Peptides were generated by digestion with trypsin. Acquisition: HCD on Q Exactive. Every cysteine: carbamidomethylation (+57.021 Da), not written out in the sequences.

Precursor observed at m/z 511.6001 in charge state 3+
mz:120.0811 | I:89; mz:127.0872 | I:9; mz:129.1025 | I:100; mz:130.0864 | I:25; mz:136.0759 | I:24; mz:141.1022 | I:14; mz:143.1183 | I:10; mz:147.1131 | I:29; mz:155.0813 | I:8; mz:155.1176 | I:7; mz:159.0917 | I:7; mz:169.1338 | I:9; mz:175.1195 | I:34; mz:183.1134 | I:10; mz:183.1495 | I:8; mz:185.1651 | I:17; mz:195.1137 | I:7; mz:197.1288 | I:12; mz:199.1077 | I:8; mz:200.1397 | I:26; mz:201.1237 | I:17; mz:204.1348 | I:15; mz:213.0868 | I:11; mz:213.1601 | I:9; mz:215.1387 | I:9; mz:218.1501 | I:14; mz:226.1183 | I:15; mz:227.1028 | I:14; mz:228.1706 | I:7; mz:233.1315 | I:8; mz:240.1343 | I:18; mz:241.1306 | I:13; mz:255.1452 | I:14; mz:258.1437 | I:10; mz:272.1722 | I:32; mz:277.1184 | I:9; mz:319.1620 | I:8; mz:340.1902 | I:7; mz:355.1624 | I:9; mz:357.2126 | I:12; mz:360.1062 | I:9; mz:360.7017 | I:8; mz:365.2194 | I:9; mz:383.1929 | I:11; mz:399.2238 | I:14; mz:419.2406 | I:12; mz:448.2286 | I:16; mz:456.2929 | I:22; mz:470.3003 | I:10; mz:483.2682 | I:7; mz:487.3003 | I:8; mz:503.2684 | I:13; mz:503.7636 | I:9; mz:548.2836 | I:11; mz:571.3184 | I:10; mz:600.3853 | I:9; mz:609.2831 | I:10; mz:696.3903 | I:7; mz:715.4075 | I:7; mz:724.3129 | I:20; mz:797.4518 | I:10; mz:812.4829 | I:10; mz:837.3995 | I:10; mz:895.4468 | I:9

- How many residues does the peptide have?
  Length: 13 residues.

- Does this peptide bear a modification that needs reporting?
  No, none.

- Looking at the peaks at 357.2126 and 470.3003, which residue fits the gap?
  The spacing of 113.0877 matches leucine or isoleucine (L/I), whose residue mass is 113.0841.

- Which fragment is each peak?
  F immonium (120.08), y1-H2O (129.10), y1-NH3 (130.09), y1 (147.11), y3++ (183.11), y2-H2O (200.14), y2-NH3 (201.12), y2 (218.15), b2 (228.17), b3-NH3 (340.19), b3 (357.21), int. DDE (360.11), y3 (365.22), b4 (470.30), y5 (609.28), b6 (696.39), y6 (724.31), y7 (837.40)

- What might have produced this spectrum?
  VKEIPELDDEFAK, confident